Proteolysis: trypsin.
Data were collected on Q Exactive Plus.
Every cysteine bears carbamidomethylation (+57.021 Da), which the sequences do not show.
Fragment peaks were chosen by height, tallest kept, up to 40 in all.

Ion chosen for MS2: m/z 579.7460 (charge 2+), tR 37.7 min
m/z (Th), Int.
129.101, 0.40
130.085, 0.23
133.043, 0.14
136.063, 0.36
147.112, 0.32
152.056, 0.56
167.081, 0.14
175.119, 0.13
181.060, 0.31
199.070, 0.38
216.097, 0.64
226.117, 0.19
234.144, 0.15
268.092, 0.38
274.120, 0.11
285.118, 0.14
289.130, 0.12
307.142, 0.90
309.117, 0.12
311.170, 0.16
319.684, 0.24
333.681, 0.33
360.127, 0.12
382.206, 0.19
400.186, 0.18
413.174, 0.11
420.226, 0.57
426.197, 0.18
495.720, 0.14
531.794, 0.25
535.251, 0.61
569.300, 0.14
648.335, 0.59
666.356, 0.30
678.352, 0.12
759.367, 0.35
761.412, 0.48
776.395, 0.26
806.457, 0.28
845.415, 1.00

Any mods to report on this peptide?
Affirmative: phosphorylation on S3.

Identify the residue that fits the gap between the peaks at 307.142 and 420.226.
Observed 113.084, residue mass 113.084, matched to leucine or isoleucine (L/I).

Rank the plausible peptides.
1) SQS[Phospho]QLDLCK [0.99]

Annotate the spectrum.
{"129.10": "y1-H2O", "130.09": "y1-NH3", "133.04": "immonium C(cam)", "147.11": "y1", "199.07": "b2-NH3", "216.10": "b2", "274.12": "int LC", "285.12": "b3-H3PO4", "289.13": "y2-H2O", "307.14": "y2", "413.17": "b4-H3PO4", "420.23": "y3", "535.25": "y4", "648.34": "y5", "759.37": "y6-NH3", "776.40": "y6", "845.42": "y7-H3PO4"}

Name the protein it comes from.
Iroquois-class homeodomain protein IRX-5 (IRX5, P78411), residues 462 to 470.

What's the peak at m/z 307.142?
Peak m/z 307.142 -> y2: the last 2 residues (CK), charge 1+.